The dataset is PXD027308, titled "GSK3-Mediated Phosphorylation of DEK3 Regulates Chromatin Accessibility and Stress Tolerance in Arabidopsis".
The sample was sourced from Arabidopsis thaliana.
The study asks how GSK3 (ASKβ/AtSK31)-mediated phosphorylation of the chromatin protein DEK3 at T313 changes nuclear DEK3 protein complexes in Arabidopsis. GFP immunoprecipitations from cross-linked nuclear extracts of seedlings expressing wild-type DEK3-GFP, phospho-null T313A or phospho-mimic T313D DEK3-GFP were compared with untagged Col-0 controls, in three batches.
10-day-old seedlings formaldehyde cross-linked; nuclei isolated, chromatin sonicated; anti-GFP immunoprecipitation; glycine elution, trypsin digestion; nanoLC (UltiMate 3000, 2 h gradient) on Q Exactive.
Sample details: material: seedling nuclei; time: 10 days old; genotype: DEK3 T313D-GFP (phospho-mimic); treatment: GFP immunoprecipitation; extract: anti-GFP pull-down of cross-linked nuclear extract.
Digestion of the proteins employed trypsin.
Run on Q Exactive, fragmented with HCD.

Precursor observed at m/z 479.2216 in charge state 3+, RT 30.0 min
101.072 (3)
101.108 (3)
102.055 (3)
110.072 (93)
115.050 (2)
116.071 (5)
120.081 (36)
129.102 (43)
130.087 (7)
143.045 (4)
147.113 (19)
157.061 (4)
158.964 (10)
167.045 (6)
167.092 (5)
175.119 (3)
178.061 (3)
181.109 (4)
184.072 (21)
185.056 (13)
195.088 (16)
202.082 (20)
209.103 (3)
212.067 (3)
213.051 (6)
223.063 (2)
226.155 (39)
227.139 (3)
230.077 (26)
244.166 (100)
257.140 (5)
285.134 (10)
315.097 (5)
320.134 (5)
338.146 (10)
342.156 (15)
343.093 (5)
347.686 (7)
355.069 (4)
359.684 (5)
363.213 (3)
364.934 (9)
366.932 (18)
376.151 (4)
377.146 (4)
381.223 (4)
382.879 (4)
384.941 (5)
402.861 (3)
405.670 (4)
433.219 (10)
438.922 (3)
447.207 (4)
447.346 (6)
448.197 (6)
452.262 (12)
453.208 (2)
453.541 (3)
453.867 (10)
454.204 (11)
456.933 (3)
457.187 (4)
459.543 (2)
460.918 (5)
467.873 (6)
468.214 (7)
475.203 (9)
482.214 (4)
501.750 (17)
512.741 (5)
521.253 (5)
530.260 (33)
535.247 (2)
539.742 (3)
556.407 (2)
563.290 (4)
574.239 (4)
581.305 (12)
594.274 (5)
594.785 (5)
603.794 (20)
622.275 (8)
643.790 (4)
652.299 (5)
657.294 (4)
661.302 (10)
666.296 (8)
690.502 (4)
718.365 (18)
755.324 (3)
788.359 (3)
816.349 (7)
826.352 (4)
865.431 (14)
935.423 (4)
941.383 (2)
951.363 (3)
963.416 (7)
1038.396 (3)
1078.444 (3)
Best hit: NDFGHFHEAHPK
ID confidence: very high
Alternative assignments: none found
Mods: none
Share of listed intensity explained: 68%
Bond coverage: 11 of 11
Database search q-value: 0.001
Neutral mass: 1434.643 Da
Termini: one end was not made by the enzyme
Assigned peaks: y1 = 147.113, y2 = 244.166, y3 = 381.223, y4 = 452.262, y5 = 581.305, y6 = 718.365, y6++ = 359.684, y7 = 865.431, y7++ = 433.219, y8++ = 501.750, y9++ = 530.260, y10++ = 603.794, y11++ = 661.302, b2 = 230.077, b3 = 377.146, y1-H2O = 129.102, y1-NH3 = 130.087, y2-H2O = 226.155, y2-NH3 = 227.139, y3-H2O = 363.213, y5-H2O = 563.290, y9-H2O++ = 521.253, y10-H2O++ = 594.785, y11-H2O++ = 652.299, b2-H2O = 212.067, b2-NH3 = 213.051, b9-NH3 = 1038.396, a2 = 202.082, int GH-CO = 167.092, int AH-CO = 181.109, int GH = 195.088, int AH = 209.103, int HF-CO = 257.140, int HF = 285.134, int HEA-H2O = 320.134, int HEA = 338.146, int FGH = 342.156, int HEAH = 475.203, imm(K) = 101.108, imm(E) = 102.055, imm(H) = 110.072, imm(F) = 120.081